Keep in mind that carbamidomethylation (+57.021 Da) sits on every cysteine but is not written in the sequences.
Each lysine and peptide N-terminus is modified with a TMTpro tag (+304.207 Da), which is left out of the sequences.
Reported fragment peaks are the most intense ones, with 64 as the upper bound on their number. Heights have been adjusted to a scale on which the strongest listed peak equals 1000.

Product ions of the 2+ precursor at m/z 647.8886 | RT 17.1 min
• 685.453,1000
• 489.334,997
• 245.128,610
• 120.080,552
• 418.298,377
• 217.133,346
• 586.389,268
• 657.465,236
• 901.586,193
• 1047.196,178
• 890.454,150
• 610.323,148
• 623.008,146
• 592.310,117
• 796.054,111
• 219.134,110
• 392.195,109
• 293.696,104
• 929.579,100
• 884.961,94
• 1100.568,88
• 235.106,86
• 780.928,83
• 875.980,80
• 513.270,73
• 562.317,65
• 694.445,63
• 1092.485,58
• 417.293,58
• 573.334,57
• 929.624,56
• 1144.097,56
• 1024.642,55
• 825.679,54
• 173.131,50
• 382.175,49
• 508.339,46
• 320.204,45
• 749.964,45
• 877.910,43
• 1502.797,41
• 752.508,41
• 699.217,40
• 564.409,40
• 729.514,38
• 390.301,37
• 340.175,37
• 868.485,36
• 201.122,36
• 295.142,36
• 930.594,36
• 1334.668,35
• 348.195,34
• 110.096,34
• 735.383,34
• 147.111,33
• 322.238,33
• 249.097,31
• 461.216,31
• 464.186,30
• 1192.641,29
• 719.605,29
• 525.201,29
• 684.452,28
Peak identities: 685.453 (b4), 489.334 (b2), 245.128 (int. PF), 120.080 (imm. F), 418.298 (b1), 217.133 (int. PF-CO), 586.389 (b3), 657.465 (a4), 901.586 (a6), 610.323 (y5), 592.310 (y5-H2O), 219.134 (y2), 392.195 (int. PFF), 929.579 (b6), 235.106 (int. FS), 513.270 (y4), 382.175 (int. FFS), 390.301 (a1), 201.122 (y2-H2O), 295.142 (int. FF), 348.195 (y3-H2O)
Peptide call: LAPVPFFSL
Certainty: 99%
Formula: C59[13C]7H100N10[15N]2O14
Calculated mass: 1293.7658 Da
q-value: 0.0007
Source protein: Adenine phosphoribosyltransferase (APRT, P07741)
Taxon: Homo sapiens
Observed mass: 1293.763 Da
Residues the ladder does not order: S8-L9

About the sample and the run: Sample from Homo sapiens. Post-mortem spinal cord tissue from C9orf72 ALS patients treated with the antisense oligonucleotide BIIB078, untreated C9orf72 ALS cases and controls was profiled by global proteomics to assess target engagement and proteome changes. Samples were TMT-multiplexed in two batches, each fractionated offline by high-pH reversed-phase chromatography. Proteins were proteolysed with trypsin. Peptides were fragmented with HCD and the spectra were recorded on Orbitrap Astral.